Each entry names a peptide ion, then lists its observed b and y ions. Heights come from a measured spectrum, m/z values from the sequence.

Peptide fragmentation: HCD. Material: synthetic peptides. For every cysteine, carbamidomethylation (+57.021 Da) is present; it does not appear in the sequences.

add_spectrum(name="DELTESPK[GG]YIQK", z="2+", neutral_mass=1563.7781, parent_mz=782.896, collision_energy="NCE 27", mz=[147.1128, 245.0768, 275.1714, 358.1609, 388.2554, 445.7584, 459.2086, 489.2744, 551.3188, 588.2512, 604.3195, 660.8615, 675.2832, 793.4567, 890.5094, 977.5414, 1014.4738, 1106.5841, 1177.5371, 1207.6317, 1290.6212, 1320.7158, 1418.6798], intensity=[10.0, 85.0, 13.0, 35.0, 11.0, 11.0, 22.0, 10.0, 17.0, 5.0, 21.0, 20.0, 9.0, 4.0, 100.0, 98.0, 4.0, 62.0, 4.0, 78.0, 4.0, 9.0, 3.0], ion=["y_1", "b_2", "y_2", "b_3", "y_3", "y_6^2", "b_4", "y_7^2", "y_4", "b_5", "y_9^2", "y_10^2", "b_6", "y_5", "y_6", "y_7", "b_8", "y_8", "b_9", "y_9", "b_10", "y_10", "b_11"])

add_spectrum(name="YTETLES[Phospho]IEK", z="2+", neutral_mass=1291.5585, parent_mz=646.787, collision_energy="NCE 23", mz=[147.1128, 265.1183, 276.1554, 394.1609, 495.2086, 514.7310, 556.2378, 565.2548, 608.2926, 685.2804, 798.3645, 899.4122, 1028.4547, 1129.5024], intensity=[16.0, 100.0, 9.0, 16.0, 20.0, 15.0, 34.0, 16.0, 11.0, 24.0, 36.0, 74.0, 95.0, 29.0], ion=["y_1", "b_2", "y_2", "b_3", "b_4", "y_8^2", "y_4", "y_9^2", "b_5", "y_5", "y_6", "y_7", "y_8", "y_9"])

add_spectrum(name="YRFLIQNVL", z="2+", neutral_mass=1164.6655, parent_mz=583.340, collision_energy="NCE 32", mz=[132.1019, 231.1703, 290.6657, 320.1717, 347.2078, 411.2371, 467.2401, 468.2585, 517.7927, 580.3242, 693.4083, 821.4669, 935.5098, 1034.5781], intensity=[8.0, 7.0, 1.0, 5.0, 3.0, 9.0, 3.0, 8.0, 8.0, 32.0, 50.0, 48.0, 100.0, 7.0], ion=["y_1", "y_2", "b_4^2", "b_2", "b_5^2", "b_6^2", "b_3", "b_7^2", "b_8^2", "b_4", "b_5", "b_6", "b_7", "b_8"])

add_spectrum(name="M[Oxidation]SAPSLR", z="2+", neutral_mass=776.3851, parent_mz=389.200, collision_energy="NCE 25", mz=[175.1190, 235.0747, 236.6475, 272.1661, 288.2030, 306.1118, 375.2350, 472.2878, 543.3250, 630.3569], intensity=[5.0, 34.0, 46.0, 2.0, 2.0, 15.0, 13.0, 100.0, 31.0, 21.0], ion=["y_1", "b_2", "y_4^2", "y_5^2", "y_2", "b_3", "y_3", "y_4", "y_5", "y_6"])

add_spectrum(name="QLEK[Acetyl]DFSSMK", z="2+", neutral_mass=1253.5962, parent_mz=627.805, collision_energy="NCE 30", mz=[147.1128, 242.1499, 278.1533, 365.1853, 371.1925, 442.7128, 452.2173, 507.2340, 563.7761, 599.2858, 714.3127, 884.4182, 1013.4608, 1126.5449], intensity=[34.0, 16.0, 17.0, 25.0, 15.0, 17.0, 38.0, 8.0, 6.0, 53.0, 100.0, 56.0, 68.0, 7.0], ion=["y_1", "b_2", "y_2", "y_3", "b_3", "y_7^2", "y_4", "y_8^2", "y_9^2", "y_5", "y_6", "y_7", "y_8", "y_9"])

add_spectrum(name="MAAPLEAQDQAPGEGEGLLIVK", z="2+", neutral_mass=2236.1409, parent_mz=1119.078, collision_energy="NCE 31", mz=[147.1128, 203.0849, 246.1812, 274.1220, 359.2653, 371.1747, 472.3493, 585.4334, 613.3014, 642.4549, 684.3385, 828.5189, 927.4241, 982.5204, 1014.5830, 1018.0389, 1055.4827, 1111.6357, 1126.5198, 1182.6729, 1310.7314, 1425.7584, 1553.8170, 1624.8541, 1753.8967], intensity=[7.0, 6.0, 11.0, 7.0, 9.0, 2.0, 12.0, 2.0, 12.0, 13.0, 6.0, 16.0, 3.0, 17.0, 8.0, 3.0, 3.0, 100.0, 8.0, 27.0, 8.0, 19.0, 11.0, 17.0, 5.0], ion=["y_1", "b_2", "y_2", "b_3", "y_3", "b_4", "y_4", "y_5", "b_6", "y_6", "b_7", "y_8", "b_9", "y_19^2", "y_10", "y_20^2", "b_10", "y_11", "b_11", "y_12", "y_13", "y_14", "y_15", "y_16", "y_17"])